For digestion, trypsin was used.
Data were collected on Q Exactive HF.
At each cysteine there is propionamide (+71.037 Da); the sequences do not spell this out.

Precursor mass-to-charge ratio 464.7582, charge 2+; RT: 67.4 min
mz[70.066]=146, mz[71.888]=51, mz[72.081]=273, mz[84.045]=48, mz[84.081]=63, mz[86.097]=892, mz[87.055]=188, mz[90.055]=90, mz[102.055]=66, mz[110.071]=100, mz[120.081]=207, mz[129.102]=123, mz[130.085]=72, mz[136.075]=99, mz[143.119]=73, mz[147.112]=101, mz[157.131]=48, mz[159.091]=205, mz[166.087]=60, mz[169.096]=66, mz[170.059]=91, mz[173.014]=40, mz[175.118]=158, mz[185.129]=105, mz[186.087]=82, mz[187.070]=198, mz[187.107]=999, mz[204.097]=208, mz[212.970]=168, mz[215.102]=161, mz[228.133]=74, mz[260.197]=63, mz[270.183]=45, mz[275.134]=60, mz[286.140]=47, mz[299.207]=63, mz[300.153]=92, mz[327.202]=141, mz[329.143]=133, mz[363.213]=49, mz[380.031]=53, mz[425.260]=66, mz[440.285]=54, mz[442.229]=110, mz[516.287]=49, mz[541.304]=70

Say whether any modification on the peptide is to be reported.
No modifications to list.

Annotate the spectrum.
72.081 imm(V), 86.097 imm(L/I), 87.055 imm(N), 90.055 y1, 157.131 int(LA-28), 185.129 int(LA), 186.087 y2-18, 187.070 y2-17, 187.107 a2, 204.097 y2, 215.102 b2, 228.133 int(GGI), 270.183 int(GIV), 275.134 y3, 327.202 int(VGGI), 329.143 b4, 442.229 b5

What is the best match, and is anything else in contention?
DVGGIVLANA (high, 99%)

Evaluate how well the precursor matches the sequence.
The calculated m/z equals 464.7585; accordingly, the error equals -0.8 ppm.

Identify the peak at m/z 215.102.
That peak, m/z 215.102, is b2: the first 2 residues (DV), charge 1+.